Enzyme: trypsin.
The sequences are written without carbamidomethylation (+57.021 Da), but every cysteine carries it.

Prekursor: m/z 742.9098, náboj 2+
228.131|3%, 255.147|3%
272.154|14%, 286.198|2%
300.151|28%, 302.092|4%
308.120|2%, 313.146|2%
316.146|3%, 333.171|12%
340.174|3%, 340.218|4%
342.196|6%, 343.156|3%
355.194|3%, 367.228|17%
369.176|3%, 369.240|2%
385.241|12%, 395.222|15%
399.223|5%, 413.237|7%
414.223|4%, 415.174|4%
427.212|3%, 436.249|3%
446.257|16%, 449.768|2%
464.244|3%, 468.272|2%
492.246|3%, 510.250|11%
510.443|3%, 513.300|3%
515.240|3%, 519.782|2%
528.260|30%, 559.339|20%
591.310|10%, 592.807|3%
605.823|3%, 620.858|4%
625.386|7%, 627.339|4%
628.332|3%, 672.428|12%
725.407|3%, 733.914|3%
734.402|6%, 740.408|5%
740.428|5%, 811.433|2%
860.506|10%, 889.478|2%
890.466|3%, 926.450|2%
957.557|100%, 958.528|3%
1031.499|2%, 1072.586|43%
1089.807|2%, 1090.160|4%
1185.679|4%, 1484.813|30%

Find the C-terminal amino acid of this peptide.
Lysine [K].

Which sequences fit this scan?
EGLIDPSTIIIDAK, secure

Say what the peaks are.
272.154 = a3 | 300.151 = b3 | 316.146 = y3-NH3 | 333.171 = y3 | 385.241 = a4 | 395.222 = b4-H2O | 399.223 = internal GLID | 413.237 = b4 | 446.257 = y4 | 510.250 = b5-H2O | 528.260 = b5 | 559.339 = y5 | 625.386 = internal PSTIII | 672.428 = y6 | 733.914 = precursor-H2O 2+ | 734.402 = precursor-NH3 2+ | 860.506 = y8 | 957.557 = y9 | 1072.586 = y10 | 1185.679 = y11 | 1484.813 = precursor

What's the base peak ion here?
You are looking at y9 at m/z 957.557, which corresponds to the last 9 residues (PSTIIIDAK), charge 1+.

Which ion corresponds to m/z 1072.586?
At m/z 1072.586: y10, corresponding to the last 10 residues (DPSTIIIDAK), charge 1+.